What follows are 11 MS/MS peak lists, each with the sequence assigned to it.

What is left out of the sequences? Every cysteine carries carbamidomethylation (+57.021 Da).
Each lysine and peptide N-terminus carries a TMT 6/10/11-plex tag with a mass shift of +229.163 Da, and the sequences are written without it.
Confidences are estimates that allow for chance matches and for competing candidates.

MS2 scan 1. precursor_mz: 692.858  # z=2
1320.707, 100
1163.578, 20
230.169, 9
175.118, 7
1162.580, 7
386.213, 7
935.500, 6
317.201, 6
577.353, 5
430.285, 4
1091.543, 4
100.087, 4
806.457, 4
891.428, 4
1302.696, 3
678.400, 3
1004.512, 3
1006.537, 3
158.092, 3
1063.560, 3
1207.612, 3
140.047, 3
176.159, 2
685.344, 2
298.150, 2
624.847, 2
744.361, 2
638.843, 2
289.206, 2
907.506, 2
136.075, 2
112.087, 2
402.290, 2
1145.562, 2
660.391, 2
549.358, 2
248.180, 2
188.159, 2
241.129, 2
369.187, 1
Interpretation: SLFTQEAGM[+15.9949]R 99%
Monoisotopic mass: 1383.7019 Da | Share of listed intensity explained: 33%
Marked peaks:
1320.707, 100 = unassigned
1163.578, 20 = unassigned
230.169, 9 = tag ion
175.118, 7 = y_1
1162.580, 7 = unassigned
386.213, 7 = y_4-CH4SO
935.500, 6 = b_6
317.201, 6 = b_1
577.353, 5 = b_3
430.285, 4 = b_2
1091.543, 4 = unassigned
100.087, 4 = unassigned
806.457, 4 = b_5
891.428, 4 = y_8-CH4SO
1302.696, 3 = unassigned
678.400, 3 = b_4
1004.512, 3 = y_9-CH4SO
1006.537, 3 = b_7
158.092, 3 = y_1-NH3
1063.560, 3 = b_8
1207.612, 3 = unassigned
140.047, 3 = unassigned
176.159, 2 = unassigned
685.344, 2 = unassigned
298.150, 2 = unassigned
624.847, 2 = unassigned
744.361, 2 = y_7-CH4SO
638.843, 2 = unassigned
289.206, 2 = a_1
907.506, 2 = a_6
136.075, 2 = unassigned
112.087, 2 = imm R-NH3
402.290, 2 = a_2
1145.562, 2 = unassigned
660.391, 2 = b_4-H2O
549.358, 2 = a_3
248.180, 2 = unassigned
188.159, 2 = unassigned
241.129, 2 = unassigned
369.187, 1 = unassigned

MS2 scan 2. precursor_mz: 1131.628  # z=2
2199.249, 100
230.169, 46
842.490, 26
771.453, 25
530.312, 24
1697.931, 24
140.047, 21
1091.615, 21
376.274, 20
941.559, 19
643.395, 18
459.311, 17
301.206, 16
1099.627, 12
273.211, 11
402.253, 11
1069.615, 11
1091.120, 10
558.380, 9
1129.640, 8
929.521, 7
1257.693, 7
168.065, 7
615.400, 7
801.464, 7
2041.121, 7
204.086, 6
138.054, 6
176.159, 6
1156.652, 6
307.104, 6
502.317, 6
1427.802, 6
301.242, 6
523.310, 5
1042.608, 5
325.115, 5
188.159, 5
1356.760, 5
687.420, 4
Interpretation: ATQLQAVQSIQNEVM[+15.9949]K 99%
Monoisotopic mass: 2261.2455 Da | Share of listed intensity explained: 59%
Marked peaks:
2199.249, 100 = unassigned
230.169, 46 = tag ion
842.490, 26 = b_6
771.453, 25 = b_5
530.312, 24 = b_3
1697.931, 24 = unassigned
140.047, 21 = unassigned
1091.615, 21 = unassigned
376.274, 20 = y_1
941.559, 19 = b_7
643.395, 18 = b_4
459.311, 17 = y_2-CH4SO
301.206, 16 = b_1
1099.627, 12 = precursor-CH4SO^2
273.211, 11 = a_1
402.253, 11 = b_2
1069.615, 11 = b_8
1091.120, 10 = unassigned
558.380, 9 = y_3-CH4SO
1129.640, 8 = y_8-CH4SO
929.521, 7 = y_6-CH4SO
1257.693, 7 = y_9-CH4SO
168.065, 7 = unassigned
615.400, 7 = a_4
801.464, 7 = y_5-CH4SO
2041.121, 7 = unassigned
204.086, 6 = unassigned
138.054, 6 = unassigned
176.159, 6 = unassigned
1156.652, 6 = b_9
307.104, 6 = unassigned
502.317, 6 = a_3
1427.802, 6 = y_11-CH4SO
301.242, 6 = unassigned
523.310, 5 = y_2
1042.608, 5 = y_7-CH4SO
325.115, 5 = unassigned
188.159, 5 = unassigned
1356.760, 5 = y_10-CH4SO
687.420, 4 = y_4-CH4SO

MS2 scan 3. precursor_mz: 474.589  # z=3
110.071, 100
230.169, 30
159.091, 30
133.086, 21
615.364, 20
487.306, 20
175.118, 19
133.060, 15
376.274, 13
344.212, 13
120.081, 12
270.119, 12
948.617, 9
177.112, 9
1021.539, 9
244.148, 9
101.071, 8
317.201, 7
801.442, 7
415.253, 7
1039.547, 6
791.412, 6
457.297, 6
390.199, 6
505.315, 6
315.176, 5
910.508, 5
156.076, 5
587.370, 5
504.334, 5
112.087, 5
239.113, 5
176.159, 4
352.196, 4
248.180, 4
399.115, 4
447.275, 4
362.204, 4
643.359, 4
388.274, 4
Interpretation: SVAQWHTLHN 99%
Monoisotopic mass: 1420.7414 Da | Share of listed intensity explained: 60%
Marked peaks:
110.071, 100 = imm H
230.169, 30 = tag ion
159.091, 30 = imm W
133.086, 21 = unassigned
615.364, 20 = b_4
487.306, 20 = b_3
175.118, 19 = unassigned
133.060, 15 = y_1
376.274, 13 = unassigned
344.212, 13 = unassigned
120.081, 12 = unassigned
270.119, 12 = y_2
948.617, 9 = unassigned
177.112, 9 = unassigned
1021.539, 9 = b_7-H2O
244.148, 9 = unassigned
101.071, 8 = imm Q
317.201, 7 = b_1
801.442, 7 = b_5
415.253, 7 = unassigned
1039.547, 6 = b_7
791.412, 6 = unassigned
457.297, 6 = unassigned
390.199, 6 = unassigned
505.315, 6 = unassigned
315.176, 5 = unassigned
910.508, 5 = unassigned
156.076, 5 = unassigned
587.370, 5 = a_4
504.334, 5 = unassigned
112.087, 5 = unassigned
239.113, 5 = internal HT
176.159, 4 = unassigned
352.196, 4 = internal HTL
248.180, 4 = unassigned
399.115, 4 = unassigned
447.275, 4 = unassigned
362.204, 4 = unassigned
643.359, 4 = unassigned
388.274, 4 = a_2

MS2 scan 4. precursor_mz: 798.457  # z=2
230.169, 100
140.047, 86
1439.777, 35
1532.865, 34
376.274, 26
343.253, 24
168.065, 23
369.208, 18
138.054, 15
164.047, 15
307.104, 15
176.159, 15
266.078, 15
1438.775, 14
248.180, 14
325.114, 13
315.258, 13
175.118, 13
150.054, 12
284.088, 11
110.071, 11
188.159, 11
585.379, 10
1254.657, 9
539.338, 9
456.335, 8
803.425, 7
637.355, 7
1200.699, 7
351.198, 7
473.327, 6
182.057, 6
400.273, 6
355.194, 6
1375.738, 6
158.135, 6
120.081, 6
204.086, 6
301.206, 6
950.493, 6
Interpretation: LLESQEQYK 90%
Monoisotopic mass: 1594.8972 Da | Share of listed intensity explained: 29%
Marked peaks:
230.169, 100 = tag ion
140.047, 86 = unassigned
1439.777, 35 = unassigned
1532.865, 34 = unassigned
376.274, 26 = y_1
343.253, 24 = b_1
168.065, 23 = unassigned
369.208, 18 = unassigned
138.054, 15 = unassigned
164.047, 15 = unassigned
307.104, 15 = unassigned
176.159, 15 = unassigned
266.078, 15 = unassigned
1438.775, 14 = unassigned
248.180, 14 = unassigned
325.114, 13 = unassigned
315.258, 13 = a_1
175.118, 13 = unassigned
150.054, 12 = unassigned
284.088, 11 = unassigned
110.071, 11 = unassigned
188.159, 11 = unassigned
585.379, 10 = b_3
1254.657, 9 = unassigned
539.338, 9 = y_2
456.335, 8 = b_2
803.425, 7 = unassigned
637.355, 7 = unassigned
1200.699, 7 = unassigned
351.198, 7 = unassigned
473.327, 6 = unassigned
182.057, 6 = unassigned
400.273, 6 = unassigned
355.194, 6 = unassigned
1375.738, 6 = unassigned
158.135, 6 = unassigned
120.081, 6 = unassigned
204.086, 6 = unassigned
301.206, 6 = unassigned
950.493, 6 = unassigned

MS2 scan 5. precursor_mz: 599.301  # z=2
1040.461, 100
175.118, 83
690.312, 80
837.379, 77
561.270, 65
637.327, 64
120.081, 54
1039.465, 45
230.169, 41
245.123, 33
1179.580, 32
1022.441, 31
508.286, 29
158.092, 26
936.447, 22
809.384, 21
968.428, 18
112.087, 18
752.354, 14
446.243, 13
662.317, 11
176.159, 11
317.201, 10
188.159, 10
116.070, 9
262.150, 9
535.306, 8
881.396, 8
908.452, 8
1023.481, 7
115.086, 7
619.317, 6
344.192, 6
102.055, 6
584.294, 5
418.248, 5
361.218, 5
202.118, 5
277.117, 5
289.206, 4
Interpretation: SEDEFVSR 99%
Monoisotopic mass: 1196.5876 Da | Share of listed intensity explained: 72%
Marked peaks:
1040.461, 100 = unassigned
175.118, 83 = y_1
690.312, 80 = b_4
837.379, 77 = b_5
561.270, 65 = b_3
637.327, 64 = y_5
120.081, 54 = imm F
1039.465, 45 = unassigned
230.169, 41 = tag ion
245.123, 33 = y_2-NH3
1179.580, 32 = unassigned
1022.441, 31 = unassigned
508.286, 29 = y_4
158.092, 26 = y_1-NH3
936.447, 22 = b_6
809.384, 21 = a_5
968.428, 18 = unassigned
112.087, 18 = imm R-NH3
752.354, 14 = y_6
446.243, 13 = b_2
662.317, 11 = a_4
176.159, 11 = unassigned
317.201, 10 = b_1
188.159, 10 = unassigned
116.070, 9 = unassigned
262.150, 9 = y_2
535.306, 8 = unassigned
881.396, 8 = y_7
908.452, 8 = a_6
1023.481, 7 = b_7
115.086, 7 = unassigned
619.317, 6 = y_5-H2O
344.192, 6 = y_3-NH3
102.055, 6 = imm E
584.294, 5 = unassigned
418.248, 5 = a_2
361.218, 5 = y_3
202.118, 5 = unassigned
277.117, 5 = internal EF
289.206, 4 = a_1

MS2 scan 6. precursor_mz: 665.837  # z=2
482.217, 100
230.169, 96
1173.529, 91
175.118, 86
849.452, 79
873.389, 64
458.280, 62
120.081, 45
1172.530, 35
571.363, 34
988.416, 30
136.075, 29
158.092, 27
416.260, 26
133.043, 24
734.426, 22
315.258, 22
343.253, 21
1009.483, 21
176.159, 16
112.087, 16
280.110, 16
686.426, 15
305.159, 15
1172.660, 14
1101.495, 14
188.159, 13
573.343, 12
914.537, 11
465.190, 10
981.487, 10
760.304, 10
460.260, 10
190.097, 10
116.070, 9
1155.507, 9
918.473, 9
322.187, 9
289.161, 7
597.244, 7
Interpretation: IDLYDCFR 99%
Monoisotopic mass: 1329.6590 Da | Share of listed intensity explained: 73%
Marked peaks:
482.217, 100 = y_3
230.169, 96 = tag ion
1173.529, 91 = unassigned
175.118, 86 = y_1
849.452, 79 = b_5
873.389, 64 = y_6
458.280, 62 = b_2
120.081, 45 = imm F
1172.530, 35 = unassigned
571.363, 34 = b_3
988.416, 30 = y_7
136.075, 29 = imm Y
158.092, 27 = y_1-NH3
416.260, 26 = unassigned
133.043, 24 = imm C(cam)
734.426, 22 = b_4
315.258, 22 = a_1
343.253, 21 = b_1
1009.483, 21 = b_6
176.159, 16 = unassigned
112.087, 16 = imm R-NH3
280.110, 16 = unassigned
686.426, 15 = unassigned
305.159, 15 = y_2-NH3
1172.660, 14 = unassigned
1101.495, 14 = unassigned
188.159, 13 = unassigned
573.343, 12 = unassigned
914.537, 11 = unassigned
465.190, 10 = y_3-NH3
981.487, 10 = a_6
760.304, 10 = y_5
460.260, 10 = unassigned
190.097, 10 = unassigned
116.070, 9 = unassigned
1155.507, 9 = unassigned
918.473, 9 = unassigned
322.187, 9 = y_2
289.161, 7 = unassigned
597.244, 7 = y_4

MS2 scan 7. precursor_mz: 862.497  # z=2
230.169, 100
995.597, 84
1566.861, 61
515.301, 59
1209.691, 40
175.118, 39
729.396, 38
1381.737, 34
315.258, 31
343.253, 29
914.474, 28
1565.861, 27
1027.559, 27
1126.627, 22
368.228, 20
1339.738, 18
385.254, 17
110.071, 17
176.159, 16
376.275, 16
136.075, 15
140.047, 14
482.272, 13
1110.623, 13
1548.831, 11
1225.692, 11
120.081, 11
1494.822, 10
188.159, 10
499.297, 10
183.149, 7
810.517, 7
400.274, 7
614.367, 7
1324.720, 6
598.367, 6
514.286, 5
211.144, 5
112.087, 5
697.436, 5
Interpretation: IGDVDGQLVVNPLR 99%
Monoisotopic mass: 1722.9831 Da | Share of listed intensity explained: 76%
Marked peaks:
230.169, 100 = tag ion
995.597, 84 = y_9
1566.861, 61 = unassigned
515.301, 59 = b_3
1209.691, 40 = y_11
175.118, 39 = y_1
729.396, 38 = b_5
1381.737, 34 = y_13
315.258, 31 = a_1
343.253, 29 = b_1
914.474, 28 = b_7
1565.861, 27 = unassigned
1027.559, 27 = b_8
1126.627, 22 = b_9
368.228, 20 = y_3-NH3
1339.738, 18 = b_11
385.254, 17 = y_3
110.071, 17 = unassigned
176.159, 16 = unassigned
376.275, 16 = unassigned
136.075, 15 = unassigned
140.047, 14 = unassigned
482.272, 13 = y_4-NH3
1110.623, 13 = y_10
1548.831, 11 = unassigned
1225.692, 11 = b_10
120.081, 11 = unassigned
1494.822, 10 = unassigned
188.159, 10 = unassigned
499.297, 10 = y_4
183.149, 7 = internal PL-CO
810.517, 7 = y_7
400.274, 7 = b_2
614.367, 7 = b_4
1324.720, 6 = y_12
598.367, 6 = y_5
514.286, 5 = unassigned
211.144, 5 = internal PL
112.087, 5 = imm R-NH3
697.436, 5 = y_6

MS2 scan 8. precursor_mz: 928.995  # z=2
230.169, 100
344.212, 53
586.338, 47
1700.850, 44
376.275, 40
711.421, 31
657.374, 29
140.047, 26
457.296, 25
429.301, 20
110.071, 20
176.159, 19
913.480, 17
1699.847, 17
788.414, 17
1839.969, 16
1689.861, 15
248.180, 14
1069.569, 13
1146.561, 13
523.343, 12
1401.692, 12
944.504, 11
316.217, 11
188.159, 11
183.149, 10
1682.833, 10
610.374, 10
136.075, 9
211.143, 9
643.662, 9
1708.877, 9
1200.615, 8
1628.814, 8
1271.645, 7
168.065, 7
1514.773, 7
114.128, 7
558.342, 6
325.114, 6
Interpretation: NIEAMGVSDTSFK 99%
Monoisotopic mass: 1855.9755 Da | Share of listed intensity explained: 62%
Marked peaks:
230.169, 100 = tag ion
344.212, 53 = b_1
586.338, 47 = b_3
1700.850, 44 = unassigned
376.275, 40 = y_1
711.421, 31 = y_4
657.374, 29 = b_4
140.047, 26 = unassigned
457.296, 25 = b_2
429.301, 20 = a_2
110.071, 20 = unassigned
176.159, 19 = unassigned
913.480, 17 = y_6
1699.847, 17 = unassigned
788.414, 17 = b_5
1839.969, 16 = unassigned
1689.861, 15 = unassigned
248.180, 14 = unassigned
1069.569, 13 = y_8
1146.561, 13 = b_9
523.343, 12 = y_2
1401.692, 12 = unassigned
944.504, 11 = b_7
316.217, 11 = a_1
188.159, 11 = unassigned
183.149, 10 = unassigned
1682.833, 10 = unassigned
610.374, 10 = y_3
136.075, 9 = unassigned
211.143, 9 = unassigned
643.662, 9 = unassigned
1708.877, 9 = unassigned
1200.615, 8 = y_9
1628.814, 8 = unassigned
1271.645, 7 = y_10
168.065, 7 = unassigned
1514.773, 7 = unassigned
114.128, 7 = unassigned
558.342, 6 = a_3
325.114, 6 = unassigned

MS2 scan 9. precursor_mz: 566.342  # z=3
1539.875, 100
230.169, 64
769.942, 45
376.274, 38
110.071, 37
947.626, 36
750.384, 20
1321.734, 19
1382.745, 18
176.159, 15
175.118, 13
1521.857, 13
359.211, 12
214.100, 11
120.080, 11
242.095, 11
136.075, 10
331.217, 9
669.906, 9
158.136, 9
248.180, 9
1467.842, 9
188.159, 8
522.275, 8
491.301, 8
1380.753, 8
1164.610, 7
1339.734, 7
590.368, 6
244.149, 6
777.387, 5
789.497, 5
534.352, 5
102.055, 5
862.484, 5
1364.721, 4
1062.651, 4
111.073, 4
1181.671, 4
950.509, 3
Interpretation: EYIDKVDK 99%
Monoisotopic mass: 1696.0016 Da | Share of listed intensity explained: 40%
Marked peaks:
1539.875, 100 = unassigned
230.169, 64 = tag ion
769.942, 45 = unassigned
376.274, 38 = y_1
110.071, 37 = unassigned
947.626, 36 = y_4
750.384, 20 = b_4
1321.734, 19 = b_7
1382.745, 18 = unassigned
176.159, 15 = unassigned
175.118, 13 = unassigned
1521.857, 13 = unassigned
359.211, 12 = b_1
214.100, 11 = unassigned
120.080, 11 = unassigned
242.095, 11 = unassigned
136.075, 10 = imm Y
331.217, 9 = a_1
669.906, 9 = y_7^2
158.136, 9 = unassigned
248.180, 9 = unassigned
1467.842, 9 = unassigned
188.159, 8 = unassigned
522.275, 8 = b_2
491.301, 8 = y_2
1380.753, 8 = unassigned
1164.610, 7 = unassigned
1339.734, 7 = unassigned
590.368, 6 = y_3
244.149, 6 = unassigned
777.387, 5 = unassigned
789.497, 5 = unassigned
534.352, 5 = unassigned
102.055, 5 = imm E
862.484, 5 = unassigned
1364.721, 4 = unassigned
1062.651, 4 = y_5
111.073, 4 = unassigned
1181.671, 4 = unassigned
950.509, 3 = unassigned

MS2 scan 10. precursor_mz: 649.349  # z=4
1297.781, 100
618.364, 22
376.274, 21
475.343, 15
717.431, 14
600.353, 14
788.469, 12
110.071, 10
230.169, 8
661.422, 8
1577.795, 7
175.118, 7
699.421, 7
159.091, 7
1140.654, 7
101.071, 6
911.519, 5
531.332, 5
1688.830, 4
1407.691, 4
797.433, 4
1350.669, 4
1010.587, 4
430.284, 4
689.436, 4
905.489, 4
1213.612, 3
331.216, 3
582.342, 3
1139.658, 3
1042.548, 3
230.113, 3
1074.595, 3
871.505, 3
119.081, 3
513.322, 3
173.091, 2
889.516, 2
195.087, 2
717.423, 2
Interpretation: TVTSVATQGLGHGNHDEWVK 99%
Monoisotopic mass: 2593.3654 Da | Share of listed intensity explained: 60%
Marked peaks:
1297.781, 100 = unassigned
618.364, 22 = b_4
376.274, 21 = y_1
475.343, 15 = y_2
717.431, 14 = b_5
600.353, 14 = b_4-H2O
788.469, 12 = b_6
110.071, 10 = imm H
230.169, 8 = tag ion
661.422, 8 = y_3
1577.795, 7 = y_12
175.118, 7 = unassigned
699.421, 7 = b_5-H2O
159.091, 7 = imm W
1140.654, 7 = unassigned
101.071, 6 = imm Q
911.519, 5 = unassigned
531.332, 5 = b_3
1688.830, 4 = y_13-NH3
1407.691, 4 = y_10
797.433, 4 = unassigned
1350.669, 4 = y_9
1010.587, 4 = unassigned
430.284, 4 = b_2
689.436, 4 = a_5
905.489, 4 = y_5
1213.612, 3 = y_8
331.216, 3 = b_1
582.342, 3 = unassigned
1139.658, 3 = unassigned
1042.548, 3 = y_6
230.113, 3 = internal TQ
1074.595, 3 = b_9
871.505, 3 = b_7-H2O
119.081, 3 = unassigned
513.322, 3 = b_3-H2O
173.091, 2 = internal AT
889.516, 2 = b_7
195.087, 2 = internal GH
717.423, 2 = unassigned

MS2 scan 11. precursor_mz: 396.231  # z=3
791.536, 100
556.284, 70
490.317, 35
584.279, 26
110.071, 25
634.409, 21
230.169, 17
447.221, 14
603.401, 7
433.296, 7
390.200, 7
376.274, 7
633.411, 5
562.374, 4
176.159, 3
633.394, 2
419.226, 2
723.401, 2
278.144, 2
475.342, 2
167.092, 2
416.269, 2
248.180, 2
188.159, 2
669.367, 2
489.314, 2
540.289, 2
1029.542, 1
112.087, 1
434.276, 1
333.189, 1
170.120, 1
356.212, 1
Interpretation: CGHLGGK 99%
Monoisotopic mass: 1185.6694 Da | Share of listed intensity explained: 58%
Marked peaks:
791.536, 100 = unassigned
556.284, 70 = a_3
490.317, 35 = y_3
584.279, 26 = b_3
110.071, 25 = imm H
634.409, 21 = unassigned
230.169, 17 = tag ion
447.221, 14 = b_2
603.401, 7 = y_4
433.296, 7 = y_2
390.200, 7 = b_1
376.274, 7 = y_1
633.411, 5 = unassigned
562.374, 4 = unassigned
176.159, 3 = unassigned
633.394, 2 = unassigned
419.226, 2 = a_2
723.401, 2 = unassigned
278.144, 2 = unassigned
475.342, 2 = unassigned
167.092, 2 = unassigned
416.269, 2 = y_2-NH3
248.180, 2 = unassigned
188.159, 2 = unassigned
669.367, 2 = unassigned
489.314, 2 = unassigned
540.289, 2 = unassigned
1029.542, 1 = unassigned
112.087, 1 = unassigned
434.276, 1 = unassigned
333.189, 1 = unassigned
170.120, 1 = unassigned
356.212, 1 = unassigned

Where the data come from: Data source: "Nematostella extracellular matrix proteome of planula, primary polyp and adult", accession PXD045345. Origin (species): Nematostella vectensis. The study defines the extracellular matrix proteome (matrisome) of the sea anemone Nematostella vectensis and how it changes across life stages. Decellularized mesoglea from planula larvae (3 dpf), primary polyps (10 dpf) and adults was analysed in biological triplicates by TMT9plex quantitative proteomics with high pH fractionation. Digestion protease: trypsin. Source instrument: Q Exactive.